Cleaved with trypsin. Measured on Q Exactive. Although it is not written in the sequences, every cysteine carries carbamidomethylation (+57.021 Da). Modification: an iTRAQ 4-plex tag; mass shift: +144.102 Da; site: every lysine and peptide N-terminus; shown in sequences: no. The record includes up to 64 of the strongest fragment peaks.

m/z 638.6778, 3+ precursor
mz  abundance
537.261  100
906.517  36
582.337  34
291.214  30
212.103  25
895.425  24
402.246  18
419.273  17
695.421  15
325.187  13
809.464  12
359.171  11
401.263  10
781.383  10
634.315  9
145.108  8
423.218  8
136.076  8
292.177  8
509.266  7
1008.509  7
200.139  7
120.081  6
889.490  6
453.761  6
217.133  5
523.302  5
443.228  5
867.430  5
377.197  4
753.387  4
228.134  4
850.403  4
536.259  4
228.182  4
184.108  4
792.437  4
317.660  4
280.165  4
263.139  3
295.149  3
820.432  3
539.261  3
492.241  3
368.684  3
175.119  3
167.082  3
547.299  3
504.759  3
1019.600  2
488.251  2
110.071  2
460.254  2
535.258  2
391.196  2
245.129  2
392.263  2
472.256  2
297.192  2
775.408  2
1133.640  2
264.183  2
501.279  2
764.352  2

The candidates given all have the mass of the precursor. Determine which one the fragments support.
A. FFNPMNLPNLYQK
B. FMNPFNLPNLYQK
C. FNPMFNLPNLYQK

Option B, FMNPFNLPNLYQK. Ion types: b and y; matched: 13 for A, 16 for B and 14 for C.

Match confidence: 99%
What each peak is: {"291.214": "y1 +K", "419.273": "y2 +Q", "582.337": "y3 +Y", "695.421": "y4 +L", "809.464": "y5 +N", "906.517": "y6 +P", "453.761": "y6 2+", "1019.600": "y7 +L", "1133.640": "y8 +N", "292.177": "b1 +F", "423.218": "b2 +M", "537.261": "b3 +N", "634.315": "b4 +P", "781.383": "b5 +F", "895.425": "b6 +N", "1008.509": "b7 +L", "401.263": "y2-H2O", "402.246": "y2-NH3", "792.437": "y5-NH3", "889.490": "y6-NH3", "764.352": "b5-NH3", "264.183": "a1", "509.266": "a3", "753.387": "a5", "867.430": "a6", "184.108": "int. NP-CO", "200.139": "int. NL-CO", "212.103": "int. NP", "217.133": "int. PF-CO", "228.134": "int. NL", "245.129": "int. PF", "325.187": "int. NLP", "359.171": "int. NPF", "391.196": "int. NLY", "472.256": "int. PFNL", "488.251": "int. PNLY", "120.081": "imm F", "136.076": "imm Y", "145.108": "whole tag"}